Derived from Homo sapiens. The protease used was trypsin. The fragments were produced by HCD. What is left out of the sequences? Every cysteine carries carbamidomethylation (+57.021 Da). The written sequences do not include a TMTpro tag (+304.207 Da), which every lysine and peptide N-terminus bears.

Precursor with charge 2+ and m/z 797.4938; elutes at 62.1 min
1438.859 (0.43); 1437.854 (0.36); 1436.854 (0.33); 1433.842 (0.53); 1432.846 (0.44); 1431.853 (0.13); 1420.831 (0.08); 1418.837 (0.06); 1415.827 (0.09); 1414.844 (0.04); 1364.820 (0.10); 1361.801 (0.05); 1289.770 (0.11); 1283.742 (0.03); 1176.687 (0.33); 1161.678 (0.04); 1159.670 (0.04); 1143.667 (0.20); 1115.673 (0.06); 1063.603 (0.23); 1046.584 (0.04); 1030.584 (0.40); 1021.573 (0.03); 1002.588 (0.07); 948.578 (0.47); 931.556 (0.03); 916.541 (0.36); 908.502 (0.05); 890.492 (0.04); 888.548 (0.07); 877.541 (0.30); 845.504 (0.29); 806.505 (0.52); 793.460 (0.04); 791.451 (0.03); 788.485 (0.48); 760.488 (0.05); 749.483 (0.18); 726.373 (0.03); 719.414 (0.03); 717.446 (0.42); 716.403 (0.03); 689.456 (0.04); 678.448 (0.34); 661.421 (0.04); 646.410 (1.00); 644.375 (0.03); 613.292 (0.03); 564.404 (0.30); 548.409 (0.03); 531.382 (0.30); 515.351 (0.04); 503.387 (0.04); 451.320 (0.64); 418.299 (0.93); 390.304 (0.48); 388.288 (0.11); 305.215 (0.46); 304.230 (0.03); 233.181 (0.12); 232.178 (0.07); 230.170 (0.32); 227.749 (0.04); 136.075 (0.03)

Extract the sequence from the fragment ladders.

The neutral mass calculated from the precursor m/z 797.4938 and charge 2+ is 1592.973 Da.

For the y series, read from the C-terminus and start from water plus a proton (19.018):
y1 451.320: +432.302 = K(+304.21)
y2 564.404: +113.084 = L/I
y3 678.448: +114.044 = N
y4 749.483: +71.035 = A
y5 806.505: +57.022 = G
y6 877.541: +71.036 = A
y7 948.578: +71.037 = A
y8 1063.603: +115.025 = D
y9 1176.687: +113.084 = L/I
Intact peptide (MH+) less the final y ion: 417.29 = L/I with the terminal +304.21

b-ion ladder, read starting at the N-terminus, from a single proton (1.007):
b1 418.299: +417.292 = L/I with the terminal +304.21
b2 531.382: +113.083 = L/I
b3 646.410: +115.028 = D
b4 717.446: +71.036 = A
b5 788.485: +71.039 = A
b6 845.504: +57.019 = G
b7 916.541: +71.037 = A
b8 1030.584: +114.043 = N
b9 1143.667: +113.083 = L/I
From the last b ion to the whole peptide (MH+, less water): 432.30 = K(+304.21)

Assigned peptide ILDAAGANLK, theoretical mass 1592.975 Da. The ladders do not distinguish L from I.

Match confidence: 99%
Peaks accounted for: cleaved tag at 305.215, a1 at 390.304, b1 at 418.299, y1 at 451.320, a2 at 503.387, b2 at 531.382, y2 at 564.404, b3 at 646.410, y3-NH3 at 661.421, y3 at 678.448, b4 at 717.446, y4 at 749.483, a5 at 760.488, b5 at 788.485, y5 at 806.505, b6 at 845.504, y6 at 877.541, a7 at 888.548, b7 at 916.541, y7-NH3 at 931.556, y7 at 948.578, a8 at 1002.588, b8 at 1030.584, y8-NH3 at 1046.584, y8 at 1063.603, a9 at 1115.673, b9 at 1143.667, y9-NH3 at 1159.670, y9 at 1176.687